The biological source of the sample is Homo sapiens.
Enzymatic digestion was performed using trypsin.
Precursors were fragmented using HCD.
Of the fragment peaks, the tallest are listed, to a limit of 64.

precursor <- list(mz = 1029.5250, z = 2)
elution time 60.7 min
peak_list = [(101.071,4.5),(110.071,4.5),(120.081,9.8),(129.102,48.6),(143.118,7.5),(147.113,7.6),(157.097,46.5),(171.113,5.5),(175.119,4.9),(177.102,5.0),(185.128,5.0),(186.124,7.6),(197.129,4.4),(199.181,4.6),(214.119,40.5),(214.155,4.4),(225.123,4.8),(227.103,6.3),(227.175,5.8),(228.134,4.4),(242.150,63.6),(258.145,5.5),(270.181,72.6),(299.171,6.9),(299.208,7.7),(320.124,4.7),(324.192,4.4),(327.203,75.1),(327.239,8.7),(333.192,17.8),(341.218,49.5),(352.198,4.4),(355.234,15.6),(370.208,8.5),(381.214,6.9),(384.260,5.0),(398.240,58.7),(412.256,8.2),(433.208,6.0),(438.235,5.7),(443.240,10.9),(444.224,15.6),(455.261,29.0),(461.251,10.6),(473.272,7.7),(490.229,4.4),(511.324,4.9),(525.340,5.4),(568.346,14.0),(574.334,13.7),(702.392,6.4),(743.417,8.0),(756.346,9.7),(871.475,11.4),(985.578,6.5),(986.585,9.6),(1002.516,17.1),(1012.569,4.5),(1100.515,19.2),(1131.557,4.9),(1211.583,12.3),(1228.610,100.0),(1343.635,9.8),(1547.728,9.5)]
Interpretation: (carb)-ILAGLGFDPEMQNRPTQK
Assignment confidence: firm, 99%
PTMs: carbamylation on the N-terminus
Precursor error: -0.5 ppm
Intensity explained: 66%
Bond coverage: 14 of 17
Species: Homo sapiens
Neutral mass: 2057.035 Da
Stretches of unproven order: N13-R14, P15-Q17
Matched peaks: y(1) 147.113; y(4) 473.272; y(6) 743.417; y(7) 871.475; y(8) 1002.516; y(9) 1131.557; y(10) 1228.610; y(11) 1343.635; y(13) 1547.728; b(1) 157.097; b(2) 270.181; b(3) 341.218; b(4) 398.240; b(5) 511.324; b(6) 568.346; y(2)-NH3 258.145; y(4)-H2O 455.261; y(10)-NH3 1211.583; a(1) 129.102; int. GL-CO 143.118; int. GL 171.113; int. LA 185.128; int. PE 227.103; int. GLG 228.134; int. LAG 242.150; int. AGLG 299.171; int. GFD 320.124; int. LAGL 355.234; int. LGFD 433.208; int. PEMQNR 756.346; imm. Q 101.071; imm. F 120.081